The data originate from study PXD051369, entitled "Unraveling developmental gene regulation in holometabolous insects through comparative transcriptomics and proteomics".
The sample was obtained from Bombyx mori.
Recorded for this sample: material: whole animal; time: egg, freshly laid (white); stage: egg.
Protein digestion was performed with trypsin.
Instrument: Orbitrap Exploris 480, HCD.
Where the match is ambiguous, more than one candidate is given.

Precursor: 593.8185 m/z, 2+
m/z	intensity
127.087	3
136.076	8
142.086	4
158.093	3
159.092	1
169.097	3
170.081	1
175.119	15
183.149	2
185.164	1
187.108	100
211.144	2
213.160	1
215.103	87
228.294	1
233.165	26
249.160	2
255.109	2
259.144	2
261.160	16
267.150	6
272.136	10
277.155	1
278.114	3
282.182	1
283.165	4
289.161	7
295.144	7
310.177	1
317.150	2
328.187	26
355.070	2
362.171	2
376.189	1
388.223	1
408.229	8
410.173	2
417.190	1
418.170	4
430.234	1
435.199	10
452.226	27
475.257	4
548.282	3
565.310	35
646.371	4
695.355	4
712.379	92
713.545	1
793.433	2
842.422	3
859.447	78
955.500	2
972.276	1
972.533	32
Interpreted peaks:
- immonium Y, 136.08
- y1-NH3, 158.09
- y1, 175.12
- internal VL-CO, 185.16
- a2, 187.11
- internal VL, 213.16
- b2, 215.10
- internal LF-CO, 233.17
- internal IY-CO, 249.16
- internal LF, 261.16
- internal FF-CO, 267.15
- y2-NH3, 272.14
- internal IY, 277.16
- internal YN, 278.11
- y2, 289.16
- internal FF, 295.14
- b3-H2O, 310.18
- b3, 328.19
- internal LFF, 408.23
- y3-NH3, 435.20
- y3, 452.23
- b4, 475.26
- y4-NH3, 548.28
- y4, 565.31
- y5-NH3, 695.36
- y5, 712.38
- y6-NH3, 842.42
- y6, 859.45
- y7-NH3, 955.50
- y7, 972.53
Proposed sequence: DVLFFIYNR
Chance of being right: 0.99
Modifications: none
Molecular formula: C58H83N13O14
Calculated mass: 1185.6182 Da
Precursor mass error: +3.5 ppm
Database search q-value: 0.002
Neutral mass: 1185.622 Da
Peptide ends: one end was not made by the enzyme